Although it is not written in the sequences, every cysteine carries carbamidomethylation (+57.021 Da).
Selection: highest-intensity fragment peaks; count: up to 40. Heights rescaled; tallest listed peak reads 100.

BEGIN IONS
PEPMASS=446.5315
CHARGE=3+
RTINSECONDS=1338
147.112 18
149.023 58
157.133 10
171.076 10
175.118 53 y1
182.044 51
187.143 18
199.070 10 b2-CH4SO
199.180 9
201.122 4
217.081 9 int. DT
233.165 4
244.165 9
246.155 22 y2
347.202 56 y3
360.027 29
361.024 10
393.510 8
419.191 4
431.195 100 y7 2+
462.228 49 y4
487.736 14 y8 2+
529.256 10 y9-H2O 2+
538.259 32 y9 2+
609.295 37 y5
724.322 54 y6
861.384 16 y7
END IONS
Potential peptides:
1. DM(ox)TIHDFDTAR - 99%
PTMs: oxidation on M2; Chemical formula: C55H84N16O21S; Theoretical neutral mass: 1336.5718 Da; Precursor mass error: +0.7 ppm; Backbone bonds with an ion: 9 of 10; Residues whose order the peaks leave open: D1-M2

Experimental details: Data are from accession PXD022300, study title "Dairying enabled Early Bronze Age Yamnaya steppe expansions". Recorded for this sample: organism: Homo sapiens; material: dental calculus (ancient). Digested with trypsin. The mass spectrometer was Q Exactive HF.